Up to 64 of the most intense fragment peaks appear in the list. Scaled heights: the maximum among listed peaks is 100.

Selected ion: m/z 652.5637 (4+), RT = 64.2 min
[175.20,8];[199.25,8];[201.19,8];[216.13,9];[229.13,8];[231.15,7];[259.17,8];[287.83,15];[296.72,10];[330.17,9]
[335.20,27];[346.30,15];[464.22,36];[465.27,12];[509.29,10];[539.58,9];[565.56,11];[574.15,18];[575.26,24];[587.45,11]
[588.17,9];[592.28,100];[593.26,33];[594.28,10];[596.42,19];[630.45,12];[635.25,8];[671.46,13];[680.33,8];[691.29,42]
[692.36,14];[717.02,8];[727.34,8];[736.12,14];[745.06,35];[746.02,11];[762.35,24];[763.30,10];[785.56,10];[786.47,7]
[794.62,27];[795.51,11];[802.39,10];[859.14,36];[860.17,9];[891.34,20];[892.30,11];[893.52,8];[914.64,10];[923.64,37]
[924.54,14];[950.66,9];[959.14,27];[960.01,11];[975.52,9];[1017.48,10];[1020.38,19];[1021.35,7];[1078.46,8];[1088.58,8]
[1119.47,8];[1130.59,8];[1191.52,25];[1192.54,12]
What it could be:
1. KKMDADLSQLQTEVEEAVQEC[+57.0215]R (99%)
Calculated monoisotopic mass: 2606.2316 Da; Precursor error: -2.3 ppm; Matched intensity: 67%; Bond coverage: 14 of 21; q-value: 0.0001; Protein match: Myosin-7 (MYH7, P12883); Residues: 1728-1749; Organism: Homo sapiens
Ion assignments: {"y(1)": 175.20, "y(2)": 335.20, "y(3)": 464.22, "y(4)": 592.28, "y(4)^2": 296.72, "y(5)": 691.29, "y(5)^2": 346.30, "y(6)": 762.35, "y(7)": 891.34, "y(8)": 1020.38, "y(9)": 1119.47, "b(5)^2": 287.83, "b(7)": 802.39, "b(9)^2": 509.29, "b(10)": 1130.59, "b(12)^2": 680.33, "b(13)^2": 745.06, "b(14)^2": 794.62, "b(15)^2": 859.14, "b(16)^2": 923.64, "b(17)^2": 959.14, "b(12)-H2O^2": 671.46, "b(14)-H2O^2": 785.56, "b(16)-H2O^2": 914.64, "a(2)": 229.13, "b(5) or y(4)-H2O": 574.15, "b(9) or y(17)^2": 1017.48, "y(3)+i": 465.27, "y(4)+i": 593.26, "y(5)+i": 692.36, "y(6)+i": 763.30, "y(7)+i": 892.30, "y(8)+i": 1021.35}

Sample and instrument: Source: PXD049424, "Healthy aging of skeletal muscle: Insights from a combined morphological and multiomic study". The analysed material came from Homo sapiens. Sample conditions: material: skeletal muscle biopsy; clinical group: healthy (no neuromuscular disorder); extract: whole tissue protein lysate, tryptic digest. The digestion used trypsin. For these measurements the instrument was Orbitrap Fusion Lumos and fragmentation was done by HCD. MS2 resolution: low (0.5 m/z tolerance).